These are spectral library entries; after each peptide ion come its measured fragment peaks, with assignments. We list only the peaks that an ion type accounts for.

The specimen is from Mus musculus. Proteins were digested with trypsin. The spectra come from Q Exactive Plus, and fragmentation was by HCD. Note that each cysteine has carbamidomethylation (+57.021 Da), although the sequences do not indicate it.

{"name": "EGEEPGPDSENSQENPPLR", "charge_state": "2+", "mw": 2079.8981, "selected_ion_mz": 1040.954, "MZ": [175.119, 187.071, 270.108, 298.102, 316.113, 367.162, 385.255, 482.308, 583.231, 596.350, 725.392, 741.843, 770.356, 809.873, 810.370, 818.879, 853.454, 940.485, 1054.531, 1183.576, 1270.599, 1482.685, 1539.699, 1636.755], "int": [9.1, 4.1, 7.2, 6.9, 5.7, 13.1, 9.7, 67.9, 4.2, 14.7, 6.2, 10.3, 4.0, 7.1, 12.0, 100.0, 6.0, 13.8, 16.0, 7.3, 17.7, 17.2, 13.7, 32.7], "ann": ["y1", "b2", "internal GPD", "b3-H2O", "b3", "internal PGPD", "y3", "y4", "internal PGPDSE", "y5", "y6", "y13²⁺", "y14²⁺", "y15-H2O²⁺", "y15-NH3²⁺", "y15²⁺", "y7", "y8", "y9", "y10", "y11", "y13", "y14", "y15"]}
Confidence in the match: 0.99

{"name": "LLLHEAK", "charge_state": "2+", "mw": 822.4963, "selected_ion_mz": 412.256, "MZ": [84.045, 84.081, 86.097, 102.055, 110.071, 129.102, 130.086, 147.112, 199.180, 227.175, 251.150, 329.181, 347.192, 364.233, 466.239, 484.250, 597.334, 710.420], "int": [2.9, 6.1, 100.0, 3.1, 9.2, 7.0, 2.5, 3.3, 19.6, 3.8, 11.5, 3.2, 2.6, 3.7, 2.7, 5.6, 4.4, 2.2], "ann": ["imm E-H2O", "imm K-NH3", "imm L/I", "imm E", "imm H", "y1-H2O", "y1-NH3", "y1", "a2", "b2", "internal LH", "y3-H2O", "y3", "internal LLH", "y4-H2O", "y4", "y5", "y6"]}
Confidence in the match: 0.99

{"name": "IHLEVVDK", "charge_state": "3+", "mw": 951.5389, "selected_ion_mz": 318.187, "MZ": [72.081, 74.061, 84.045, 84.081, 86.097, 102.055, 110.071, 129.102, 130.086, 147.112, 223.155, 251.149, 262.139, 361.205, 364.233, 493.276], "int": [100.0, 7.0, 14.6, 50.7, 90.4, 9.7, 27.9, 33.2, 24.9, 47.3, 10.1, 45.1, 36.2, 23.8, 23.5, 15.1], "ann": ["imm V", "y1²⁺", "imm E-H2O", "imm K-NH3", "imm L/I", "imm E", "imm H", "y1-H2O", "y1-NH3", "y1", "a2", "b2", "y2", "y3", "b3", "b4"]}
Confidence in the match: 0.99

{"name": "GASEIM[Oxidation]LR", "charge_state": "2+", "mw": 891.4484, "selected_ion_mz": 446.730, "MZ": [84.045, 86.097, 101.071, 129.066, 175.119, 435.237, 484.324, 548.321, 700.396, 764.394], "int": [8.3, 100.0, 32.3, 20.4, 13.9, 13.2, 13.4, 24.8, 12.7, 9.6], "ann": ["imm E-H2O", "imm L/I", "a2", "b2", "y1", "y3", "y4-CH4SO", "y4", "y6-CH4SO", "y6"]}
Confidence in the match: 0.98